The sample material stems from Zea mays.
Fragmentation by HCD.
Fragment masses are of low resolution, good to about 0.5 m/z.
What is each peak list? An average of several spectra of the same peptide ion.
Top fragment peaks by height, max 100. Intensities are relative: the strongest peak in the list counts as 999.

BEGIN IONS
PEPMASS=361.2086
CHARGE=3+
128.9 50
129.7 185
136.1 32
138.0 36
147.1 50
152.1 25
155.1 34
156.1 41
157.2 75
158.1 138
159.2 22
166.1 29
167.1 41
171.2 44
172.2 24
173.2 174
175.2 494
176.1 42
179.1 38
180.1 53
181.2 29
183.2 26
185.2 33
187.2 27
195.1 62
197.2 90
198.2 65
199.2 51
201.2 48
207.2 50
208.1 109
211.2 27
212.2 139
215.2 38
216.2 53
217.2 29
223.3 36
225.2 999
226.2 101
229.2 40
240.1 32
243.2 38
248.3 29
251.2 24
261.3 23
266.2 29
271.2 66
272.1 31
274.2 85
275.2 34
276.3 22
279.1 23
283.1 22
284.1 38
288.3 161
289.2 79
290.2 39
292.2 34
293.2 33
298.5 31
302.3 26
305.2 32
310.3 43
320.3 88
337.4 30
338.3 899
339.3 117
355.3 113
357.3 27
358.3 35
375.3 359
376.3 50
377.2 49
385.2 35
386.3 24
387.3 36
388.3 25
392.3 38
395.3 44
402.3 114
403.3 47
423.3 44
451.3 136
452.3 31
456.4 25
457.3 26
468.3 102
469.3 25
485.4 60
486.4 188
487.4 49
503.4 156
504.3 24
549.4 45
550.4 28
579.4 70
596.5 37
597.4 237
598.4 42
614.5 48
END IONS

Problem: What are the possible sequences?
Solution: SHIIQQSIR
Probability: 99%
Other candidates: none

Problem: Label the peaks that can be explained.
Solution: y1-NH3 = 158.1 | y1 = 175.2 | a2 = 197.2 | b2 = 225.2 | y2 = 288.3 | b3-H2O = 320.3 | b3 = 338.3 | prec-H2O(3+) = 355.3 | y3 = 375.3 | y3 M+1 = 376.3 | b4 = 451.3 | b4 M+1 = 452.3 | y4-NH3 = 486.4 | y4-NH3 M+1 = 487.4 | y4 = 503.4 | y4 M+1 = 504.3 | b5 = 579.4